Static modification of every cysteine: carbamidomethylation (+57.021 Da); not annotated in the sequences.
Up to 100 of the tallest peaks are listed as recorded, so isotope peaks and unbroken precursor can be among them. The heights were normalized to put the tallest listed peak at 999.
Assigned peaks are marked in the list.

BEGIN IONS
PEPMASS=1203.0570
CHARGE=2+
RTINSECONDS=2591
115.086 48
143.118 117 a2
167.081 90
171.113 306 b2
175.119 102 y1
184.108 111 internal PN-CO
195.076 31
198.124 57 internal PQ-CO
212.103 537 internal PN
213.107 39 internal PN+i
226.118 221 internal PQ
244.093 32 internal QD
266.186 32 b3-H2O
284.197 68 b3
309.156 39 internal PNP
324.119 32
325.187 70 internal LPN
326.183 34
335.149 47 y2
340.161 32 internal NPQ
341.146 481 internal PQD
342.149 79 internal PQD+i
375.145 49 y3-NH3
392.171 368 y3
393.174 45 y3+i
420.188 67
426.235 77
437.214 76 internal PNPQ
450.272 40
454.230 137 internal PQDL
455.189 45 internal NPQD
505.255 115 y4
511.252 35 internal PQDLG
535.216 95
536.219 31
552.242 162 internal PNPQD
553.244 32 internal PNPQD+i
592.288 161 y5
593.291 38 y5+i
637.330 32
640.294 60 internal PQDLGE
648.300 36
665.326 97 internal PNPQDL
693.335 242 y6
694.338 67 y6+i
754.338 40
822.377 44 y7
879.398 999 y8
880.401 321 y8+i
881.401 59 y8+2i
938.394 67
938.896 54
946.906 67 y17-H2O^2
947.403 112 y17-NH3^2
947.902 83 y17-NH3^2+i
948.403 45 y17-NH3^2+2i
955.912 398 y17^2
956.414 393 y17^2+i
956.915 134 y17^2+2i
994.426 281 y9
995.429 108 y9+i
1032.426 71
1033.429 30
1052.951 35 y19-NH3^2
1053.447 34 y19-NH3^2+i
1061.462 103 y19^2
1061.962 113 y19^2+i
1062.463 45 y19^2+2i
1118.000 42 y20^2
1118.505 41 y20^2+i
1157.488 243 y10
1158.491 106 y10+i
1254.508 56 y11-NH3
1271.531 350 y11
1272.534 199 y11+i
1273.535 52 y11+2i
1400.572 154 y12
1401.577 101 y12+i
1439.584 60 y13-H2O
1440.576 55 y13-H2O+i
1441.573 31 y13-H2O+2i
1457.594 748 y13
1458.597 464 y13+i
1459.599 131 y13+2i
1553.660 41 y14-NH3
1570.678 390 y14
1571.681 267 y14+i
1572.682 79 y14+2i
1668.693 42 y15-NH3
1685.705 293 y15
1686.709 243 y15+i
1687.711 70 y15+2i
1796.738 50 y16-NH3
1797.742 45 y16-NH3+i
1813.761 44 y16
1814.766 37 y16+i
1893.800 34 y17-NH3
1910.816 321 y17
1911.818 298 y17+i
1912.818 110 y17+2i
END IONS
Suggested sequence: AVLPNPQDLGENYDGETSIGCR, almost certain, 99%
PTMs: only the fixed ones; Monoisotopic mass: 2404.0965 Da; Precursor mass error: +1.2 ppm; Explained intensity: 94%; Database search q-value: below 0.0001; Measured neutral mass: 2404.099 Da

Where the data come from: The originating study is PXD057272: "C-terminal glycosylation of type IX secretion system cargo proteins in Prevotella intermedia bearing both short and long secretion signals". Taxon: Prevotella intermedia ATCC 25611 = DSM 20706. Sample details: strain: ATCC 25611; medium: brain-heart infusion and tryptic soy broth with hemin, vitamin K and cysteine; time: 24 h growth. Digested with trypsin. The data come from Orbitrap Fusion Lumos.